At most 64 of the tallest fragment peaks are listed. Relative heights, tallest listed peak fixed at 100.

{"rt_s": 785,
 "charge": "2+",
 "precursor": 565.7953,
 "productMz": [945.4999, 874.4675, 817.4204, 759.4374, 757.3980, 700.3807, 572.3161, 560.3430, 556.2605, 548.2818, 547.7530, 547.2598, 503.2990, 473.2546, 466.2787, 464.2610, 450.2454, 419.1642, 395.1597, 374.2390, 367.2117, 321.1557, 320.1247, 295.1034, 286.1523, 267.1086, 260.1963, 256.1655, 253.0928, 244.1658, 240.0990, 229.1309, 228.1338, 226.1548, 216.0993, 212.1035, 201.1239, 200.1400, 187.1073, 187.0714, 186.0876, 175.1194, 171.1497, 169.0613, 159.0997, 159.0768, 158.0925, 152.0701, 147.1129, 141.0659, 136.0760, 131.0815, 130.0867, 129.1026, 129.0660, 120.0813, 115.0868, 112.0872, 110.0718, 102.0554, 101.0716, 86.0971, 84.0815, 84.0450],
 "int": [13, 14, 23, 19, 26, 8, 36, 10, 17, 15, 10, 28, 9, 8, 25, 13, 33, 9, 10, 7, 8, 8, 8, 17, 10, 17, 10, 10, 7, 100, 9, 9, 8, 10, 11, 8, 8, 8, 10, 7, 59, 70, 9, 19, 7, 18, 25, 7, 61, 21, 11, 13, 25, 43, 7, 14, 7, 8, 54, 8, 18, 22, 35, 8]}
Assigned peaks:
y1	147.11
y2	260.20
y3	374.24
y4	560.34
y6	759.44
y7	874.47
y8	945.50
y8^2	473.25
b2	186.09
y1-H2O	129.10
y1-NH3	130.09
b2-NH3	169.06
b3-NH3	240.10
a2	158.09
a3	229.13
immonium Q-NH3	84.05
immonium K-NH3	84.08
immonium L/I	86.10
immonium Q	101.07
Likeliest peptide: ANADAQK[Carboxymethyl]NLK
Estimated confidence: medium
Next best: none

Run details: Organisms in this study: Caenorhabditis elegans and Homo sapiens. The enzyme used for digestion was trypsin. For these measurements the instrument was Q Exactive HF and fragmentation was done by HCD.